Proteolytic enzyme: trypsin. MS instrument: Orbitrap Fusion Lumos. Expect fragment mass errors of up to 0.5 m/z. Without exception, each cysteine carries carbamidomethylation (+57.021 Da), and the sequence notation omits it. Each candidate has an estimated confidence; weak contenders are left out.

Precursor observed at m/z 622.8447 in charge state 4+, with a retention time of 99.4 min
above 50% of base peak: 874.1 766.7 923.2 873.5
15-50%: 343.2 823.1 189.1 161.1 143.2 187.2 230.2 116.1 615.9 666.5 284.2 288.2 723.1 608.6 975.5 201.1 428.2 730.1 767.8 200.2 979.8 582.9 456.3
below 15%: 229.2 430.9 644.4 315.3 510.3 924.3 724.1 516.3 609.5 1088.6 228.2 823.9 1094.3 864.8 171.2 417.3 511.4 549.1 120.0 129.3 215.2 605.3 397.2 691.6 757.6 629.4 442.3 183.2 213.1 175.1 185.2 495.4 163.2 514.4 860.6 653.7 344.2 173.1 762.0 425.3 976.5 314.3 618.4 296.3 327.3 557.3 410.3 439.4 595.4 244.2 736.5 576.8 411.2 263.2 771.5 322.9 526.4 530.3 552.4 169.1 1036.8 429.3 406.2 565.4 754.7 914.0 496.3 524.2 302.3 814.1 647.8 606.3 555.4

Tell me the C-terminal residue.
R, that is, arginine.

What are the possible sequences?
STLDNLVTLSIDKIDTDKVELR [secure]

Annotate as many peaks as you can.
  161.1 a2
  171.2 b2-18
  175.1 y1
  189.1 b2
  284.2 b3-18
  288.2 y2
  302.3 b3
  417.3 y3 or b4
  430.9 y7^2
  516.3 y4
  582.9 y15^3
  644.4 y5 or b6
  666.5 y11^2
  723.1 y12^2
  730.1 y19^3
  757.6 b14^2 or y13-18^2
  766.7 y13^2
  823.1 y14^2
  860.6 y7
  873.5 y15^2
  923.2 y16^2 or b17^2
  975.5 y8
  976.5 y8 isotope
  979.8 y17^2
  1088.6 y9
  1094.3 y19^2

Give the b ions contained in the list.
b2 and b3.

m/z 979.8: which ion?
At m/z 979.8 the ion is y17^2, which denotes the last 17 residues (LVTLSIDKIDTDKVELR), charge 2+.

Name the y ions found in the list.
y1, y2, y4, y7, y8, y9, y11, y12, y13, y14, y15, y17 and y19.

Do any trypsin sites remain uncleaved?
2 left uncut: after K13 and K18.